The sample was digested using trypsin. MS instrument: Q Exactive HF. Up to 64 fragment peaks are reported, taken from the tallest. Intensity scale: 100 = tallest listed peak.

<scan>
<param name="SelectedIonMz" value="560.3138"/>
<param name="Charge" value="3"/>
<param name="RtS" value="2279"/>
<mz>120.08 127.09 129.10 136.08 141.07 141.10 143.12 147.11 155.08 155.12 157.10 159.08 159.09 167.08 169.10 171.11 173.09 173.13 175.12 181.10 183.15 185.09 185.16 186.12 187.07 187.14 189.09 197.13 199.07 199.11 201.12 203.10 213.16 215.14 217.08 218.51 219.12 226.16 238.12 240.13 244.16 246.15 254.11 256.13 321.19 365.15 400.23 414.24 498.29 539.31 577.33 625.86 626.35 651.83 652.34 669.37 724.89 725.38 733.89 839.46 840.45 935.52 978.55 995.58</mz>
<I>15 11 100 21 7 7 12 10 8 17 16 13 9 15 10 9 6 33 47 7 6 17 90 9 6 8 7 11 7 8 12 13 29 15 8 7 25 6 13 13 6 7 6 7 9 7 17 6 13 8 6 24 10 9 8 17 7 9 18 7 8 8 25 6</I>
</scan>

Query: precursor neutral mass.
Mass (neutral) 1677.920 Da, computed as (m/z − 1.00728) × 3.

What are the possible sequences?
VIESPSAPTLQRPQR (high, 99%)

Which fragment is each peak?
y1 (175.12); a2 (185.16); b2 (213.16); int. PSA-H2O (238.12); int. PSA (256.13); y3 (400.23); y8^2+ (498.29); y4-NH3 (539.31); y10^2+ (577.33); y11^2+ (625.86); y12^2+ (669.37); y13-H2O^2+ (724.89); y13-NH3^2+ (725.38); y13^2+ (733.89); y8-NH3 (978.55); y8 (995.58)

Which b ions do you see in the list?
b2.